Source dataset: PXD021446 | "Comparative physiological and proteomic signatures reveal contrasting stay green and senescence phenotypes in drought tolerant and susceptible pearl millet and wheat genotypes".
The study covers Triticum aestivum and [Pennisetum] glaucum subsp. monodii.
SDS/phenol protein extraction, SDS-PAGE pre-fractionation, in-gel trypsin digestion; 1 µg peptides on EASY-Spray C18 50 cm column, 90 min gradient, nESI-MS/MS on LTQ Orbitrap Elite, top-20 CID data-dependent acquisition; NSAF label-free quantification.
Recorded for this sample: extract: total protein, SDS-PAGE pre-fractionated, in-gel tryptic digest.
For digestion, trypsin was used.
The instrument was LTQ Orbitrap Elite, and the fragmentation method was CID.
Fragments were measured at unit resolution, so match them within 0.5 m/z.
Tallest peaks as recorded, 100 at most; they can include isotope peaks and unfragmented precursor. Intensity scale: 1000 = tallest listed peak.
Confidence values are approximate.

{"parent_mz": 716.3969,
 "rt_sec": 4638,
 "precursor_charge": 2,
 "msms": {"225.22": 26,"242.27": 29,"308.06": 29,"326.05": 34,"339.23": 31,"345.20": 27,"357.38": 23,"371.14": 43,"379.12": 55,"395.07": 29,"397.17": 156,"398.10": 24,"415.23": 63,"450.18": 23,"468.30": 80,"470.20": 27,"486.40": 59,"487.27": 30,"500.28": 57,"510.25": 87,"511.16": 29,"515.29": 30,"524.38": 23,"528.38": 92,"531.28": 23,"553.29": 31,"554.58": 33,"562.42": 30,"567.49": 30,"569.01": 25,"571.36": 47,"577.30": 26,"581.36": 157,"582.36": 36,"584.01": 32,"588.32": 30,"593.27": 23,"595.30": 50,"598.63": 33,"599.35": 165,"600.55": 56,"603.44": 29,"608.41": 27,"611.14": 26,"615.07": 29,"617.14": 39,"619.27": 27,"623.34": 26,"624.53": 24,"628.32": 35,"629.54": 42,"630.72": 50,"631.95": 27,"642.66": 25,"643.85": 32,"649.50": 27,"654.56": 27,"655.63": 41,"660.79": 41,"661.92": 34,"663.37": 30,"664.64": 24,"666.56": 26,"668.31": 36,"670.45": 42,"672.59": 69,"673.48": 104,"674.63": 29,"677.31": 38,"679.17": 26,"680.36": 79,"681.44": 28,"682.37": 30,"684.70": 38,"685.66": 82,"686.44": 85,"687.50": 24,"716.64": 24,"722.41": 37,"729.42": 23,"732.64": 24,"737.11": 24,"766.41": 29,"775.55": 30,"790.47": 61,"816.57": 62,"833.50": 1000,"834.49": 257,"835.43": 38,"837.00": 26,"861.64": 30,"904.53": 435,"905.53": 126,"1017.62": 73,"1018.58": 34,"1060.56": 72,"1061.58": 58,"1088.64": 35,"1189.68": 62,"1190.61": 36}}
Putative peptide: EITALAPSSMK[Carbamyl]IK
Est. probability: 0.75
Other contenders: EITALAPSSMKIK[Carbamyl], probability 0.15
Explained peaks under the best match:
ion	m/z
y4	562.42
y5	649.50
y7	833.50
y8	904.53
y9	1017.62
y10	1088.64
y11	1189.68
b4	415.23
b5	528.38
b6	599.35
y2-18	242.27
b2-18	225.22
b4-18	397.17
b5-18	510.25
b6-18	581.36
b4-18 M+1	398.10
b5-18 M+1	511.16
b6-18 M+1	582.36
b6 M+1	600.55
y7 M+1	834.49
y8 M+1	905.53
y9 M+1	1018.58
y11 M+1	1190.61